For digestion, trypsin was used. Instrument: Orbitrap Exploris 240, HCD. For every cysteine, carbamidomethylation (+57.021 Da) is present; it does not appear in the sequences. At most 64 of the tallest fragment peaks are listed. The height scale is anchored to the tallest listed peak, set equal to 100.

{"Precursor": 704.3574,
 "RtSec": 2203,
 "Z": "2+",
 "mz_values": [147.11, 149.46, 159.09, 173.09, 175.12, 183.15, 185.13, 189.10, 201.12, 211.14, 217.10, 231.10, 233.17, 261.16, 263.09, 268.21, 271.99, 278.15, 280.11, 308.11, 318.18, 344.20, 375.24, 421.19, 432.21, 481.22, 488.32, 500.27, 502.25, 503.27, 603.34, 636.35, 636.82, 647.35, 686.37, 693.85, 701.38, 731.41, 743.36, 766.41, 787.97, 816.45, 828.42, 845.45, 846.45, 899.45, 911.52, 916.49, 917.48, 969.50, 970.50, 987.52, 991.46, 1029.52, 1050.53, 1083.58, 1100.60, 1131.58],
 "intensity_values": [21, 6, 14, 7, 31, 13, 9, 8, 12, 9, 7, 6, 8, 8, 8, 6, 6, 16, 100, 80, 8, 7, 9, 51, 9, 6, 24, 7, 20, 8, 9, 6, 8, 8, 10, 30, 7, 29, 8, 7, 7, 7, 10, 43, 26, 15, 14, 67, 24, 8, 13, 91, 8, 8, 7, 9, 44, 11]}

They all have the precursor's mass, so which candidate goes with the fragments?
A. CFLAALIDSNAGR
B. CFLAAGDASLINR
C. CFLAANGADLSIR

Choice C (CFLAANGADLSIR).

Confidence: almost certain, 99%
Explained peaks:
mz,ion
175.12,y1
185.13,LA internal
201.12,LS internal
233.17,FL-CO internal
261.16,FL internal
280.11,a2
308.11,b2
375.24,y3
421.19,b3
488.32,y4
603.34,y5
731.41,y7
828.42,y8-NH3
845.45,y8
899.45,y9-NH3
916.49,y9
969.50,y10-H2O
970.50,y10-NH3
987.52,y10
1083.58,y11-NH3
1100.60,y11